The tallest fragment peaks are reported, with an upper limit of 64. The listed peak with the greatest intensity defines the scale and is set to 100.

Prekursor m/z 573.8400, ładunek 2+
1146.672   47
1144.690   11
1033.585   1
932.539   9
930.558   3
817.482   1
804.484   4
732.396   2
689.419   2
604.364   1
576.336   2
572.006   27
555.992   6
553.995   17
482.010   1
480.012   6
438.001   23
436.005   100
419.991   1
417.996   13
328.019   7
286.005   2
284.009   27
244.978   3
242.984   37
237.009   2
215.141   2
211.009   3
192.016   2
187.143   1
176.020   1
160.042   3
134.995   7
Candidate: LTGASLSSLVAK
Estimated confidence: probable
Other candidates: nothing close
PTMs: none
Formula: C50H91N13O17
Mass error: -0.1 ppm
Stretches of unproven order: G3-A4, S5-L6, S7-K12
Fragment annotation: a2 at 187.143, b2 at 215.141, y6 at 604.364, y8 at 804.484, y10 at 932.539, y11 at 1033.585, parent at 1146.672

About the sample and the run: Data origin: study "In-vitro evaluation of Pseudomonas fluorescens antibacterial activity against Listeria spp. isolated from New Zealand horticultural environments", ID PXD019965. Organism of origin: Pseudomonas fluorescens. The digestion used trypsin. Tandem mass spectra were obtained on TripleTOF 6600.